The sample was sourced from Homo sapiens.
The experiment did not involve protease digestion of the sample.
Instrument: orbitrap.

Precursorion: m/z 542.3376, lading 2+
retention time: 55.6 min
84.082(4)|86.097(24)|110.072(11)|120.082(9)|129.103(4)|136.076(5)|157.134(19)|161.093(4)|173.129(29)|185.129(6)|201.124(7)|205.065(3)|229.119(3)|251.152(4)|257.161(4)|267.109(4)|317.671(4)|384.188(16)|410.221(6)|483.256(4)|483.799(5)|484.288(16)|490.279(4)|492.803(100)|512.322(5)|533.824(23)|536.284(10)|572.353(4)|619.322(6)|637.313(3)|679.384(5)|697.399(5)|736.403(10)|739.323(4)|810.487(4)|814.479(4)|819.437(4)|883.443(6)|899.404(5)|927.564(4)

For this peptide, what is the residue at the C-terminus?
Residue: valine (V).

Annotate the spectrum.
| m/z | ion |
|---|---|
| 572.353 | y5+ |
| 814.479 | y7+ +LE |
| 927.564 | y8+ +L |
| 512.322 | b4+ |
| 697.399 | b6+ +QG |
| 810.487 | b7+ +I |
| 483.799 | b8++ +R |
| 257.161 | y2-NH3+ |
| 679.384 | b6-H2O+ |
| 533.824 | parent-NH3++ |
| 86.097 | L/I immonium |

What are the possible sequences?
RLLEQGIRV - 0.99

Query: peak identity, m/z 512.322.
m/z 512.322 is identified as b4+, representing the first 4 residues (RLLE), charge 1+.

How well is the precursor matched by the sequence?
Calculation gives m/z 542.3353, hence an error of +4.3 ppm.